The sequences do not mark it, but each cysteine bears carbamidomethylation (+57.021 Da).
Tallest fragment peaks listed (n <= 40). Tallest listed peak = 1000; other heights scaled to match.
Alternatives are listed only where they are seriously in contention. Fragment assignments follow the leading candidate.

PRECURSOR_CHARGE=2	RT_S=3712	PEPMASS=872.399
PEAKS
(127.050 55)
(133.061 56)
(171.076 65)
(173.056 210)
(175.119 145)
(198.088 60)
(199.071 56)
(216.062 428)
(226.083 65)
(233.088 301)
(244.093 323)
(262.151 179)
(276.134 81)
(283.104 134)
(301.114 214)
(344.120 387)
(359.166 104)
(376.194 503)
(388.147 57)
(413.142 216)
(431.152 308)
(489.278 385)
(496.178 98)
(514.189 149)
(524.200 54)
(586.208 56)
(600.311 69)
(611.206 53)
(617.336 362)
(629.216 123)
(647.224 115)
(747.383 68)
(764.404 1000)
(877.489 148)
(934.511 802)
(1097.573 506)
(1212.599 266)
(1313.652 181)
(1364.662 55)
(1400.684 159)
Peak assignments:
y1 +R	175.119
y2 +S	262.151
y3 +N	376.194
y4 +I	489.278
y5 +Q	617.336
y6 +F	764.404
y7 +I	877.489
y8 +G	934.511
y9 +Y	1097.573
y10 +D	1212.599
y11 +T	1313.652
y12 +S	1400.684
b2 +(carb)-GD	216.062
b3 +Q	344.120
b4 +S	431.152
b6 +TD	647.224
y3-NH3	359.166
y5-NH3	600.311
y6-NH3	747.383
b4-H2O	413.142
b5-H2O	514.189
b6-H2O	629.216
internal-DQ	244.093
internal-FQ	276.134
ID: (carb)-GDQSTDYGIFQINSR
Certainty: fairly high
Other candidates: -
Modifications: carbamylation on the N-terminus; Monoisotopic mass: 1742.7860 Da; Observed mass: 1742.783 Da; Residues the ladder does not order: G1-D2

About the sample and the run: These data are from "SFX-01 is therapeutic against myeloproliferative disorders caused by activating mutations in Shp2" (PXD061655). Sampled organism(s): Mus musculus. The study tests whether the sulforaphane complex SFX-01 inhibits hyperactive Shp2 in a Ptpn11 D61G mouse model of Noonan syndrome. For phosphoproteomics, CD11b+ myeloid bone marrow cells from wild-type or Ptpn11 D61G heterozygous mice were treated with PBS or 10 µM SFX-01 for 2 h, and their phosphopeptides were profiled. Conditions of this sample: material: CD11b+ myeloid bone marrow cells; genotype: Ptpn11 D61G heterozygous; time: 2 h; medium: serum-free medium; extract: TiO2-enriched phosphopeptides. Peptides were produced with trypsin as the protease. Acquisition instrument: Q Exactive.